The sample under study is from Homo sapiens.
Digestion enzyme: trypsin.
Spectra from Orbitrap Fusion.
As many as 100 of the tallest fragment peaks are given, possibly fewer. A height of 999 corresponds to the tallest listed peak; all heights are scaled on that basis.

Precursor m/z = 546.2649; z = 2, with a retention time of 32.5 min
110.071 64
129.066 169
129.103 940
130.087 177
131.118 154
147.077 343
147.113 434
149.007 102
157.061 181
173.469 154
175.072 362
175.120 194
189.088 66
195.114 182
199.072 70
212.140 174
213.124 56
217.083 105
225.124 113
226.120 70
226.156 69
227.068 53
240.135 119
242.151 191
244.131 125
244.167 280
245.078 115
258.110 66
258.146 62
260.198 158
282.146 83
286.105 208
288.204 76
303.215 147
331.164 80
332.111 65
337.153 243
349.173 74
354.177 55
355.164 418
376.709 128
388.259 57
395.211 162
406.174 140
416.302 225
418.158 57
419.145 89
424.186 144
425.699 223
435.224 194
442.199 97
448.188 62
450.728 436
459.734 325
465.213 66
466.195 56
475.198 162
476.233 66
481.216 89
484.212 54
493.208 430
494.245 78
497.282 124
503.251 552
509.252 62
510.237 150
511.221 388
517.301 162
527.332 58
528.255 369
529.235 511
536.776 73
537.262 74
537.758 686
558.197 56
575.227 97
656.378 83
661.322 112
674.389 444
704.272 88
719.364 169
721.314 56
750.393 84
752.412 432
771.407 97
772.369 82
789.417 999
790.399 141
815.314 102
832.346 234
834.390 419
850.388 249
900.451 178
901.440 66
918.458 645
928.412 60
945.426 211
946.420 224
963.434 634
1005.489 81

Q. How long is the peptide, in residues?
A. 9 amino acid residues.

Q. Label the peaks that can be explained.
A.
129.103	y1-H2O
130.087	y1-NH3
147.113	y1
240.135	b2-H2O
258.146	b2
260.198	y2
332.111	int EDS
355.164	b3-H2O
388.259	y3
442.199	b4-H2O
517.301	y4
537.262	parent-H2O++
537.758	parent-NH3++
575.227	b5
704.272	b6
719.364	y6
815.314	b7-NH3
832.346	b7
834.390	y7
945.426	b8
946.420	y8-NH3
963.434	y8

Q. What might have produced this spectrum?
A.
1. KEDSDEQIK (99%)

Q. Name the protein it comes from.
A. Uveal autoantigen with coiled-coil domains and ankyrin repeats (UACA, Q9BZF9), residues 485 to 493.

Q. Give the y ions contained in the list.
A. y1, y2, y3, y4, y6, y7 and y8.